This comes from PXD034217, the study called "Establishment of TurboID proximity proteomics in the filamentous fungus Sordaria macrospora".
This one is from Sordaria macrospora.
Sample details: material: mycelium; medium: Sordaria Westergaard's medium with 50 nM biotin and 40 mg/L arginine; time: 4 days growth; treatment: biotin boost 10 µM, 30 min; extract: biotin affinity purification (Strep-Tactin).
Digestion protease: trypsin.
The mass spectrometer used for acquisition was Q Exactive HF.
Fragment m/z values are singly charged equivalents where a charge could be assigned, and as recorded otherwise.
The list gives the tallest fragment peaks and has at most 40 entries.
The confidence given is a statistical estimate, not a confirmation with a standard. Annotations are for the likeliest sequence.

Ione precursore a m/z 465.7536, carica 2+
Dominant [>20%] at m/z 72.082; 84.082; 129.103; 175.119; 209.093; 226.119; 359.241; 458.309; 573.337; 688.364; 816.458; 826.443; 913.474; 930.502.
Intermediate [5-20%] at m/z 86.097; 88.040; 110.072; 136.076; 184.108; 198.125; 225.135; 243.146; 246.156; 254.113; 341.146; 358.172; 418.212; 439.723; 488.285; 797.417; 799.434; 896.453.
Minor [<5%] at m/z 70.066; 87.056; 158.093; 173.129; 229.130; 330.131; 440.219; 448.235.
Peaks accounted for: 688.36 -> y6, 573.34 -> y5, 458.31 -> y4, 72.08 -> immonium V, 84.08 -> immonium K-NH3, 226.12 -> b2-NH3, 816.46 -> y7, 175.12 -> y1, 930.50 -> precursor, 359.24 -> y3, 799.43 -> y7-NH3, 246.16 -> y2, 86.10 -> immonium L/I, 243.15 -> b2, 341.15 -> b3-NH3, 88.04 -> immonium D, 358.17 -> b3, 225.14 -> b2-H2O, 87.06 -> a1, 229.13 -> y2-NH3, 158.09 -> y1-NH3, 330.13 -> internal-DDV
Putative peptide: NKDDVLAR
Confidence: 99%
Lower-ranked matches: none found
PTMs: none; Formula: C38H67N13O14; Precursor error: -0.4 ppm; Bonds covered: 7 of 7; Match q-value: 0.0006; From protein: Pyruvate carboxylase (SMACR_05967, A0A8S8ZUM7); Residues: 897-904; Organism: Sordaria macrospora; Specificity: one end was not made by the enzyme